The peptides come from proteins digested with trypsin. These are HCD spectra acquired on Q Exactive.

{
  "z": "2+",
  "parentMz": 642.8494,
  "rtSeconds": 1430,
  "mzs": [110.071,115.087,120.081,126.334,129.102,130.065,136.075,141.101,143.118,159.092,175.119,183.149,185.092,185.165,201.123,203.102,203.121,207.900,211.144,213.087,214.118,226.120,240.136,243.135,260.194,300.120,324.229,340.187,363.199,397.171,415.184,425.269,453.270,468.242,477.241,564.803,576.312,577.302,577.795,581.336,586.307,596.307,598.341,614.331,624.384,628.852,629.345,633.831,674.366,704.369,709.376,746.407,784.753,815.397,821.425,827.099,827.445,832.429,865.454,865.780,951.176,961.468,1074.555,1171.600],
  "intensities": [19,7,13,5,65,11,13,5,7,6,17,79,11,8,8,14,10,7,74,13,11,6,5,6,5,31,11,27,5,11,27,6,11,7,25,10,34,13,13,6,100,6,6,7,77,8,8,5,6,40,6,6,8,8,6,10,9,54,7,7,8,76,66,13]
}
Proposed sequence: LPLEQQVNSTR, almost certain, 99%
Molecular formula: C54H93N17O19 | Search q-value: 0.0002 | Precursor neutral mass: 1283.684 Da
Labelled peaks: {"175.119": "y1", "183.149": "a2", "211.144": "b2", "214.118": "int. VN", "243.135": "int. LE", "324.229": "b3", "340.187": "int. PLE", "363.199": "y3", "453.270": "b4", "468.242": "int. PLEQ", "477.241": "y4", "576.312": "y5", "577.302": "y10-H2O++", "577.795": "y10-NH3++", "581.336": "b5", "586.307": "y10++", "596.307": "int. PLEQQ", "704.369": "y6", "815.397": "y7-NH3", "832.429": "y7", "961.468": "y8", "1074.555": "y9", "1171.600": "y10"}